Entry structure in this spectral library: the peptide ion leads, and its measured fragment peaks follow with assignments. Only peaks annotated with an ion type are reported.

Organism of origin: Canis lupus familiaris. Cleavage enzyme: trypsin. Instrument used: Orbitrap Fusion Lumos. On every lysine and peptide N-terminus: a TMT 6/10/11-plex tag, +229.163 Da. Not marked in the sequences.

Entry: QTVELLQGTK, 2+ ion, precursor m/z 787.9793
230.1698	100	intact tag
330.2336	28	a1
358.2283	44	b1
376.2751	36	y1
431.2818	9	a2
459.2761	34	b2
477.3235	15	y2
534.3447	44	y3
540.3322	10	b3-H2O
558.3452	29	b3
659.3932	14	a4
662.4036	27	y4
687.3879	59	b4
775.4856	23	y5
800.4702	61	b5
888.5757	16	y6
913.5538	29	b6
1017.6145	22	y7
1041.6134	23	b7
1116.6873	9	y8
1217.7281	22	y9
Conf.: firm, 99%

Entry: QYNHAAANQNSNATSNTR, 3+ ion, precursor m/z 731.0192
110.0710	41	imm H
158.0919	3	y1-NH3
175.1187	7	y1
202.0819	3	internal-NS
209.1026	4	internal-HA
230.1698	14	intact tag
243.1082	6	internal-NQ
330.2340	4	a1
358.2286	12	b1
413.7105	4	b5-NH3(2+)
449.2239	4	b6-NH3(2+)
477.2415	8	y4
493.2552	8	b7(2+)
521.2927	16	b2
578.2905	16	y5
607.3418	9	a3
614.3041	5	b9(2+)
635.3351	82	b3
649.3246	11	y6
744.3988	50	a4
754.3841	5	b4-H2O
763.3692	13	y7
772.3945	100	b4
843.4306	61	b5
850.4015	20	y8
914.4682	51	b6
946.4286	5	y9-H2O
964.4448	15	y9
1092.5012	8	y10
1099.5461	5	b8
1189.5264	6	y11-NH3
1206.5468	12	y11
1260.5500	5	y12-NH3
1277.5793	12	y12
1348.6212	13	y13
Conf.: firm, 99%

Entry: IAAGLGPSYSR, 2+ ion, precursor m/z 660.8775
158.0923	5	y1-NH3
175.1182	27	y1
230.1695	100	intact tag
245.1234	10	y2-NH3
315.2587	38	a1
343.2537	41	b1
386.2956	5	a2
408.1851	6	y3-NH3
414.2902	27	b2
485.3273	17	b3
542.3495	28	b4
592.2703	10	y5-NH3
609.2992	8	y5
627.4374	15	a5
649.2949	12	y6-NH3
651.8737	11	precursor-H2O(2+)
655.4321	32	b5
666.3214	15	y6
712.4555	42	b6
836.4255	20	y8
896.5392	18	b8
907.4624	19	y9
978.4991	76	y10
Conf.: firm, 99%

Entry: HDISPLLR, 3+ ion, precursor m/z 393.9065
110.0712	5	imm H
112.0867	2	imm R-NH3
175.1183	29	y1
183.1489	16	internal-PL-CO
184.1179	26	b1(2+)
185.0919	5	internal-SP
201.1234	9	internal-IS
211.1439	12	internal-PL
227.1757	4	internal-LL
230.1702	45	intact tag
241.6316	29	b2(2+)
271.1768	12	y2-NH3
288.2029	12	y2
298.1758	6	b3(2+)
324.2302	3	internal-PLL
332.6852	3	b4-H2O(2+)
339.2346	12	a1
367.2296	36	b1
384.2599	5	y3-NH3
401.2876	15	y3
481.3133	7	y4-NH3
482.2567	100	b2
498.3410	42	y4
567.3509	3	a3
585.3734	18	y5
595.3417	5	b3
682.3729	3	b4
Conf.: firm, 99%